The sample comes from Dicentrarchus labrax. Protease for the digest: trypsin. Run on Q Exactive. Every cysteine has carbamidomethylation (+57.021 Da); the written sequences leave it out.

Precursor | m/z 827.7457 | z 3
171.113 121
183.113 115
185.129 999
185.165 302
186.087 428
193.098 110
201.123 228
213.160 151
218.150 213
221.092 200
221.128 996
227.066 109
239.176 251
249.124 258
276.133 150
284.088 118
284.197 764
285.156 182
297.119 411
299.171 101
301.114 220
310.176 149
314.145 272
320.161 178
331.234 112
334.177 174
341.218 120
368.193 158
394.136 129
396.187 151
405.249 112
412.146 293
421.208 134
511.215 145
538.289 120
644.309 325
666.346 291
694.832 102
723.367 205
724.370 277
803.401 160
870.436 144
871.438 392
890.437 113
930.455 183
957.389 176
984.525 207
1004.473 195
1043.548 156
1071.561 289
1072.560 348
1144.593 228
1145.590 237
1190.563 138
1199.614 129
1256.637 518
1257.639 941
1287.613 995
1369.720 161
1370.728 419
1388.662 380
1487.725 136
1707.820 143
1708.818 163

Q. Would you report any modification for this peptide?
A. No.

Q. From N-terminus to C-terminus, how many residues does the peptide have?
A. Residues: 22.

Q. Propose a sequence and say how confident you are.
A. TFQGQVLGYVTPWNSHGYDIAK (prob. 0.99)

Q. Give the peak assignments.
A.
y_2-NH3+: 201.123
y_2+: 218.150
a_2+: 221.128
b_2+: 249.124
int(GQV): 285.156
int(QGQ): 314.145
int(GYV): 320.161
y_3+: 331.234
int(LGY): 334.177
int(QVL): 341.218
int(GYVT): 421.208
y_11++: 644.309
y_6+: 666.346
y_12++: 694.832
y_7+: 803.401
y_8+: 890.437
y_9+: 1004.473
y_10+: 1190.563
y_11+: 1287.613
y_12+: 1388.662
y_13+: 1487.725
y_15+: 1707.820
y_15+ iso1: 1708.818
Probable co-eluting peptide: IAVIGQSLFGQEVYK/2 at m/z 826.46, with b_2+ 185.129, b_3+ 284.197, y_2+ 310.176, y_4+ 538.289, y_6+ 723.367, y_7+ 870.436